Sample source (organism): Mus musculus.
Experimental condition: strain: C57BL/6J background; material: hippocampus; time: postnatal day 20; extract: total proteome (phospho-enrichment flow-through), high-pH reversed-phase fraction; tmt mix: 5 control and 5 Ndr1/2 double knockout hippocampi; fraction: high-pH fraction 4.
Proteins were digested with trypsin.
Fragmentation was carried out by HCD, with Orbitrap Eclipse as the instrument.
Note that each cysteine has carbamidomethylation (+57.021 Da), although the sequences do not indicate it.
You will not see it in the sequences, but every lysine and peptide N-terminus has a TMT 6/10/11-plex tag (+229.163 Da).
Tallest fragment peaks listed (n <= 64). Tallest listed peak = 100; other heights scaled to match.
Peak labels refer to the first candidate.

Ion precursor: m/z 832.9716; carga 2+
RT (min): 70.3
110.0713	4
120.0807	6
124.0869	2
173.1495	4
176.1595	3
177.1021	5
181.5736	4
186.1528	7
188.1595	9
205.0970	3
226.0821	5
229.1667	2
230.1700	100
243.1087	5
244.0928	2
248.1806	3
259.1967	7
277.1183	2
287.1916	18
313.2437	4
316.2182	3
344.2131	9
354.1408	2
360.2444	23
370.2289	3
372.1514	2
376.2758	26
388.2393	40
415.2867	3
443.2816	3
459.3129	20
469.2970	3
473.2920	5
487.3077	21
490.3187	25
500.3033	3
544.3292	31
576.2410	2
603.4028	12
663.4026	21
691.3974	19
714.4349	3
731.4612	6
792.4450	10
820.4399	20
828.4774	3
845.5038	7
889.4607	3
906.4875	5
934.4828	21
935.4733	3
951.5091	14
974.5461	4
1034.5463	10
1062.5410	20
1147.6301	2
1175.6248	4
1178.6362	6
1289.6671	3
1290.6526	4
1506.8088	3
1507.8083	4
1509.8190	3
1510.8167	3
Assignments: 120.08 = F immonium, 177.10 = internal GF-CO, 205.10 = internal GF, 226.08 = internal EN-H2O, 230.17 = tag ion, 243.11 = internal NQ, 244.09 = internal EN, 259.20 = a1, 277.12 = internal FE, 287.19 = b1, 354.14 = internal ENQ-H2O, 360.24 = a2, 370.23 = b2-H2O, 372.15 = internal ENQ, 376.28 = y1, 388.24 = b2, 459.31 = a3, 469.30 = b3-H2O, 473.29 = y2-NH3, 487.31 = b3, 490.32 = y2, 544.33 = b4, 603.40 = y3, 663.40 = a5, 691.40 = b5, 714.43 = y4-NH3, 731.46 = y4, 792.45 = a6, 820.44 = b6, 828.48 = y5-NH3, 845.50 = y5, 906.49 = a7, 934.48 = b7, 974.55 = y6, 1034.55 = a8, 1062.54 = b8, 1147.63 = a9, 1175.62 = b9, 1178.64 = y8, 1289.67 = b10
Ranked matches:
1) GTVGFENQINK: 99%
Mods: only the fixed ones
Molecular formula: C68[13C]8H123N17[15N]2O22
Theoretical neutral mass: 1663.9299 Da
Intensity explained: 84%
From protein: Glutamate decarboxylase 1 (Gad1, P48318)
Location: 471-481
Protein's organism: Mus musculus